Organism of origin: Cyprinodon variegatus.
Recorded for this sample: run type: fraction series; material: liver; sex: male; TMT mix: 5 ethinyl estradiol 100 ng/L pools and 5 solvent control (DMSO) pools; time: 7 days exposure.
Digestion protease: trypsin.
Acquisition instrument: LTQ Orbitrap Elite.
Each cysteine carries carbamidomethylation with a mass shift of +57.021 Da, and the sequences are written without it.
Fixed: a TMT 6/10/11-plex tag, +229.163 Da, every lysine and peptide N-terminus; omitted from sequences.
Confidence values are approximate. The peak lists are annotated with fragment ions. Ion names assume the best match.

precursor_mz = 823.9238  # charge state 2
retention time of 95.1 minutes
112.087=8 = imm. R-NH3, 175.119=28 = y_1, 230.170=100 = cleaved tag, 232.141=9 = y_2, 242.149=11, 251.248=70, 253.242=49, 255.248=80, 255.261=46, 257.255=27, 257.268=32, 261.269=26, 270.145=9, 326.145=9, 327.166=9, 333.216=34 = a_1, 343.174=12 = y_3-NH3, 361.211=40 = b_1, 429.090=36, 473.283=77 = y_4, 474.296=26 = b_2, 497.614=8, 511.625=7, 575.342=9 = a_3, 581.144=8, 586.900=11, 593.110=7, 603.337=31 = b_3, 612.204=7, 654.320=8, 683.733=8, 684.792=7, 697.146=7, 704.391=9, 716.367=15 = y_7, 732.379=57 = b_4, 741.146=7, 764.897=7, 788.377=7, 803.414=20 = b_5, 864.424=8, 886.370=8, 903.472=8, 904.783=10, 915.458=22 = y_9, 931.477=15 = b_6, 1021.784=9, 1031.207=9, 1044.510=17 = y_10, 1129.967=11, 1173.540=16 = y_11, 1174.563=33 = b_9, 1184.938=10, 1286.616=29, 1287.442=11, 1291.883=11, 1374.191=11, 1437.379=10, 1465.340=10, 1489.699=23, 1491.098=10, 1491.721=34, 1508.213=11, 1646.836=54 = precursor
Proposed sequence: MLEEAQGADLQGR (prob. 99%)
PTMs: only the fixed ones
Calculated monoisotopic mass: 1645.8297 Da
Error: +2.1 ppm
Share of listed intensity explained: 45%
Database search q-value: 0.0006
Order not fixed by the main ion series: G7-D9, L10-Q11